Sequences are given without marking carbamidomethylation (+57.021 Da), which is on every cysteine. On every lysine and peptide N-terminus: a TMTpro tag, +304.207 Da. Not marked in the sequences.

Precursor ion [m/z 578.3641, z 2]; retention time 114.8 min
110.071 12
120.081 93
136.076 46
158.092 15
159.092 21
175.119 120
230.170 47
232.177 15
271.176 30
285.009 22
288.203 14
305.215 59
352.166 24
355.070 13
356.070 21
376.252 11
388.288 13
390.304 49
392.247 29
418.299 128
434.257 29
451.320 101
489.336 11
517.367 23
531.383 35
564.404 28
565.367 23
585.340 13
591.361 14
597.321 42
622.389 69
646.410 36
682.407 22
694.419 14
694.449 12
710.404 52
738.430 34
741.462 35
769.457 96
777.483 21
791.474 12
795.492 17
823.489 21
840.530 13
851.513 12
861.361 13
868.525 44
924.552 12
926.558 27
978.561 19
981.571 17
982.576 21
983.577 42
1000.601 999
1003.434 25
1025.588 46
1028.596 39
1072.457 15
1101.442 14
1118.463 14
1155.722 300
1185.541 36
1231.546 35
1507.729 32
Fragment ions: 175.119 y1 +R, 288.203 y2 +L, 591.361 y5 +GFV, 738.430 y6 +F, 418.299 b1 +L, 565.367 b2 +F, 622.389 b3 +G, 769.457 b4 +F, 868.525 b5 +V, 158.092 y1-17, 271.176 y2-17, 390.304 a1, 741.462 a4, 840.530 a5, 1155.722 precursor, 352.166 int FGF, 120.081 imm F, 305.215 tag ion
First choice: LFGFVLR, 99%
Modified residues: only the fixed ones; Molecular formula: C51[13C]7H91N11[15N]2O11; Monoisotopic mass: 1154.7137 Da; Error: -0.0 ppm; Share of listed intensity explained: 35%; Bonds covered: 6 of 6; From protein: DCC-interacting protein 13-alpha (Appl1, Q8K3H0); Residues: 582-588; Observed mass: 1154.714 Da; Stretches of unproven order: none

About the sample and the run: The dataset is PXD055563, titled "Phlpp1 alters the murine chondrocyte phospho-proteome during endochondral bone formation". The sample is from Mus musculus. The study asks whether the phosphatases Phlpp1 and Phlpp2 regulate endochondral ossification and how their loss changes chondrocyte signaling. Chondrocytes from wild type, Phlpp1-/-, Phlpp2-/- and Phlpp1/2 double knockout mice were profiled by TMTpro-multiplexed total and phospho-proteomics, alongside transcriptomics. Sample conditions: material: chondrocytes; extract: total protein (unenriched); fraction: 07. Digest: trypsin. The instrument was Orbitrap Fusion Lumos.